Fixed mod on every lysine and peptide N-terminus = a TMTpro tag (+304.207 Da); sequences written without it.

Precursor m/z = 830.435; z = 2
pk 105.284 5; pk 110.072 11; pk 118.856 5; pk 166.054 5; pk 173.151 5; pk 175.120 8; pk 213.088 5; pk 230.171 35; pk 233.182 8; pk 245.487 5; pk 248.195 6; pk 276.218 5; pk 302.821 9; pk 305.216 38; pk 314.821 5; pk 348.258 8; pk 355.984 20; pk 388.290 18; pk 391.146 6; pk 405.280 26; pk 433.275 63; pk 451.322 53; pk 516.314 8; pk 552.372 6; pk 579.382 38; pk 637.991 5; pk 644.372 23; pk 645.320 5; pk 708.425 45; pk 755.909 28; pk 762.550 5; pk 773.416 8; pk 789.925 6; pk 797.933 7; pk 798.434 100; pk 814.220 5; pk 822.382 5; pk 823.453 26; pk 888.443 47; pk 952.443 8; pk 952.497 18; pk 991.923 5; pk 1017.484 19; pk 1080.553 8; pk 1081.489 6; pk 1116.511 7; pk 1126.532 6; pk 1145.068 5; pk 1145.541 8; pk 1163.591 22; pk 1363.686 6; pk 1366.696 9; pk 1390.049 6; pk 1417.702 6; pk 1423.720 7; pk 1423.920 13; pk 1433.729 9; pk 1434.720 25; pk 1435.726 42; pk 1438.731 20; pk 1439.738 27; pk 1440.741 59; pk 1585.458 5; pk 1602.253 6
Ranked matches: {"QM[+15.9949]QEDEQK": "very strong, 99%"}
Elemental formula: C56[13C]14H116N14[15N]4O25S; Taxon: Mus musculus
Assigned peaks: 305.22 [cleaved tag]; 405.28 [a1]; 433.28 [b1]; 451.32 [y1]; 516.31 [b2-CH4SO]; 579.38 [y2]; 644.37 [b3-CH4SO]; 708.43 [y3]; 773.42 [b4-CH4SO]; 798.43 [precursor-CH4SO^2+]; 823.45 [y4]; 888.44 [b5-CH4SO]; 952.44 [b5]; 952.50 [y5]; 1017.48 [b6-CH4SO]; 1080.55 [y6]; 1081.49 [b6]; 1145.54 [b7-CH4SO]; 1163.59 [y7-CH4SO]

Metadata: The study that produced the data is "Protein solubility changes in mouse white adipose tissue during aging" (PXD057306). The origin of the sample is Mus musculus. Proteolytic enzyme: trypsin. The mass spectrometer used was Q Exactive HF, with HCD as the fragmentation method.